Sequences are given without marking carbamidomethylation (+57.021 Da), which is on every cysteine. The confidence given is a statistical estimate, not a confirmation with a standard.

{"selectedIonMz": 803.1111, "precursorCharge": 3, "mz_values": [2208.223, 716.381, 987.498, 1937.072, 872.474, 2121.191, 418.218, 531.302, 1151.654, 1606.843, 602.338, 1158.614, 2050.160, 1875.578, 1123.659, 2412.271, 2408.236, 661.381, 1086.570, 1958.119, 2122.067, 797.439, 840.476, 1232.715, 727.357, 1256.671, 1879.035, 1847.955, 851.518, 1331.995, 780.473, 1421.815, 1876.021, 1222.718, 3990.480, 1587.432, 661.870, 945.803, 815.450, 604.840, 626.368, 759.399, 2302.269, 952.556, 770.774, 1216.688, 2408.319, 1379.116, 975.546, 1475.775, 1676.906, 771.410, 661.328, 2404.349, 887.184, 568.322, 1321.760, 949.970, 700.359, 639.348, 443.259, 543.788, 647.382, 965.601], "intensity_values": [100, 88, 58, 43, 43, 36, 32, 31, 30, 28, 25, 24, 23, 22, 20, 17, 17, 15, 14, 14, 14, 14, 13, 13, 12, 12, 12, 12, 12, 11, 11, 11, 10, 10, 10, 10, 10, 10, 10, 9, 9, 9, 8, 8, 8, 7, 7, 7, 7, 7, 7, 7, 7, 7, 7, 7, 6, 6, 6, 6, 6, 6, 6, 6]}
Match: AQSALGLFHLLVAVDGVNALWGR (0.99)
Modifications: none
Chemical formula: C111H175N31O29
Precursor error: -2.4 ppm
Explained intensity: 57%
Bond coverage: 13 of 22
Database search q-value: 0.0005
From protein: Small ribosomal subunit protein mS29 (Dap3, Q9ER88)
Position in protein: 242-264
Neutral mass: 2406.311 Da
Peaks accounted for: 418.218 is y3, 531.302 is y4, 543.788 is y10^2, 602.338 is y5, 661.381 is b13^2, 716.381 is y6, 797.439 is parent-NH3^3, 815.450 is y7, 872.474 is y8, 987.498 is y9, 1086.570 is y10, 1123.659 is a11, 1151.654 is b11, 1232.715 is b12-H2O, 1256.671 is y12, 1321.760 is b13, 1937.072 is y18, 2050.160 is y19, 2121.191 is y20, 2208.223 is y21

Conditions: Source species: Mus musculus. Sample conditions: treatment: proximity-dependent biotinylation of Lima1 interactors; extract: anti-biotin antibody enrichment of biotinylated peptides. Protease used: trypsin. Tandem mass spectra were obtained on timsTOF Pro. Peaks come from MaxQuant's processed lists, in which most multiply charged fragments are given as 1+.